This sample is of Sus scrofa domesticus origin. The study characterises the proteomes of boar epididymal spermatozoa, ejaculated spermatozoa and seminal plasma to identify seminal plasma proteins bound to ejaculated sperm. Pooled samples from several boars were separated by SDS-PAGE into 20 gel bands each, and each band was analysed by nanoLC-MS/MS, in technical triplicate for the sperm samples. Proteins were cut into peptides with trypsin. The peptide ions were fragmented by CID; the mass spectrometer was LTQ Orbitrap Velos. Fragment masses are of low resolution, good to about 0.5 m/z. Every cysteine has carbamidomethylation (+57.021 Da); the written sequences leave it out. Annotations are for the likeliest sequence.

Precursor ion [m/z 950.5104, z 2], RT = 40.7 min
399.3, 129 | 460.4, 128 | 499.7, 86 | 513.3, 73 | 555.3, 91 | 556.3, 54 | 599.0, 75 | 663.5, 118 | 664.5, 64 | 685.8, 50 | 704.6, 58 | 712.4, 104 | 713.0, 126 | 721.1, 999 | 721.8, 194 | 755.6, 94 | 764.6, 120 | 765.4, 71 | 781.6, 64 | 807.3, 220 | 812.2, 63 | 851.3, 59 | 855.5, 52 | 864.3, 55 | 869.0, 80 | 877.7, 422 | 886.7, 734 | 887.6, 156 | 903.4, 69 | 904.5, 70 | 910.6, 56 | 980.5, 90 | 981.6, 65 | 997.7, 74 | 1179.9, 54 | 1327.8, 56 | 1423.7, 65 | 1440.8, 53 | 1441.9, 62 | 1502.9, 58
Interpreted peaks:
399.3,b3
460.4,y4
499.7,b8++
555.3,b4
599.0,b10++
663.5,b11++
704.6,y6
721.1,b12++
755.6,b13-H2O++
764.6,b13++
877.7,b15++
903.4,y8
980.5,b8-NH3
981.6,b8-NH3 iso1
997.7,b8
1327.8,y12-H2O
1423.7,b12-NH3
1440.8,b12
Ranking:
#1 RIERELAEAQEDSILK, confident
Mods: none | Calculated mass: 1899.0062 Da | Mass error: +0.0 ppm | Backbone bonds with an ion: 8 of 15 | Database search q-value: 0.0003 | Protein: ATP synthase F(0) complex subunit e, mitochondrial (ATP5ME, Q9MYT8) | Measured neutral mass: 1899.006 Da